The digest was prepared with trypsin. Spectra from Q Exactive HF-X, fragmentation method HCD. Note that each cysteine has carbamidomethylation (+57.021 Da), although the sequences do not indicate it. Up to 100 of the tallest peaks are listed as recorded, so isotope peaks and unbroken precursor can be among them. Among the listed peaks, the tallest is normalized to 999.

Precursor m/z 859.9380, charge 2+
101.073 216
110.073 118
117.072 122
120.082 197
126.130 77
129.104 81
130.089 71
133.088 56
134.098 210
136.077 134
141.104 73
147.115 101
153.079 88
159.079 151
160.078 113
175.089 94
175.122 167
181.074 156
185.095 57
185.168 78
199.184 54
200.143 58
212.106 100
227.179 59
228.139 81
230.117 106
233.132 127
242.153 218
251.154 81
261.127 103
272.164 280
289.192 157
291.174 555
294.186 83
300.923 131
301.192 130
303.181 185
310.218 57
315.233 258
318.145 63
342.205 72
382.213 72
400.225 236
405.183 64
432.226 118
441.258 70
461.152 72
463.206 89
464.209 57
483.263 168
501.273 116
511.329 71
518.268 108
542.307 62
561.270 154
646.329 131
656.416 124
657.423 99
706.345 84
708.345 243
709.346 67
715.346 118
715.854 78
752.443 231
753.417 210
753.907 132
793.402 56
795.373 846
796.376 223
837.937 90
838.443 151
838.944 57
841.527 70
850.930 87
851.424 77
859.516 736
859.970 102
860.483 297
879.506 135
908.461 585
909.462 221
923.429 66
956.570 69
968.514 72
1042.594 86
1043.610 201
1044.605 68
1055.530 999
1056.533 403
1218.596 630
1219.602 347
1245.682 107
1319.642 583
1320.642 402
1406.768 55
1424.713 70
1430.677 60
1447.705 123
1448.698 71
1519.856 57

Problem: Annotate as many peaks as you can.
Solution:
- 101.073: immonium Q
- 120.082: immonium F
- 136.077: immonium Y
- 159.079: b2
- 175.122: y1
- 212.106: int. QT-H2O
- 230.117: int. QT
- 242.153: int. LQ
- 272.164: b3
- 303.181: y3
- 382.213: b4-H2O
- 400.225: b4
- 432.226: y4
- 483.263: b5-H2O
- 501.273: b5
- 561.270: y5
- 646.329: b6-H2O
- 708.345: y6
- 709.346: y6 iso1
- 715.346: y12-H2O^2
- 715.854: y12-H2O^2 iso1
- 793.402: b7-H2O
- 795.373: y7
- 796.376: y7 iso1
- 850.930: p-H2O^2
- 851.424: p-H2O^2 iso1
- 908.461: y8
- 909.462: y8 iso1
- 1055.530: y9
- 1056.533: y9 iso1
- 1218.596: y10
- 1219.602: y10 iso1
- 1319.642: y11
- 1320.642: y11 iso1
- 1430.677: y12-NH3
- 1447.705: y12
- 1448.698: y12 iso1

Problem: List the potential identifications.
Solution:
1. TGLQTYFLSFEEGAR (prob. 0.99)

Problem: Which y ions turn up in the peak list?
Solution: y1, y3, y4, y5, y6, y7, y8, y9, y10, y11 and y12.